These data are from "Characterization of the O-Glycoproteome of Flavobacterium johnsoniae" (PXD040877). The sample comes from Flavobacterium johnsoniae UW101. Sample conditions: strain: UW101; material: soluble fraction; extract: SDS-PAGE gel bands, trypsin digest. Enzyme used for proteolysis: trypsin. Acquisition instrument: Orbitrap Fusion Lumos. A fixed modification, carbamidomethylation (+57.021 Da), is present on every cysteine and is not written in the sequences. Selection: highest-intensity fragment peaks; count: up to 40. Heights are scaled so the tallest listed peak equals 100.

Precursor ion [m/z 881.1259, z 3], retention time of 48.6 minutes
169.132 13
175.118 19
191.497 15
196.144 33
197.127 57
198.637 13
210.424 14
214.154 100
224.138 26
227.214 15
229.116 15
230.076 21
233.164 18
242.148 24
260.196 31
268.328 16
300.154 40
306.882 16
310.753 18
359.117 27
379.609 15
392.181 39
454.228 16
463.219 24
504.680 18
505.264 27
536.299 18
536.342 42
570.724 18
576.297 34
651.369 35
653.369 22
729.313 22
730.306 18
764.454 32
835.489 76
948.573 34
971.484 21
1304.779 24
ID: QLFNEDKILNDTDFLAIDYLLK (high, 90%)
Chemical formula: C122H189N27O38
Monoisotopic mass: 2640.3687 Da
Protein match: Uncharacterized protein (Fjoh_1486, A5FJV6)
Location: 503-524
Taxon: Flavobacterium johnsoniae
Precursor neutral mass: 2640.356 Da
Order not fixed by the main ion series: Q1-L2, F3-F14, Y19-L20, L21-K22
Peak assignments: 260.196 y2, 536.342 y4, 651.369 y5, 764.454 y6, 835.489 y7, 948.573 y8, 242.148 b2, 224.138 b2-H2O, 729.313 b6-H2O, 730.306 b6-NH3, 971.484 b8-NH3, 214.154 a2, 229.116 ID internal, 230.076 ND internal, 300.154 AID internal, 359.117 NED internal, 392.181 IDY internal, 463.219 AIDY internal, 505.264 IDYL internal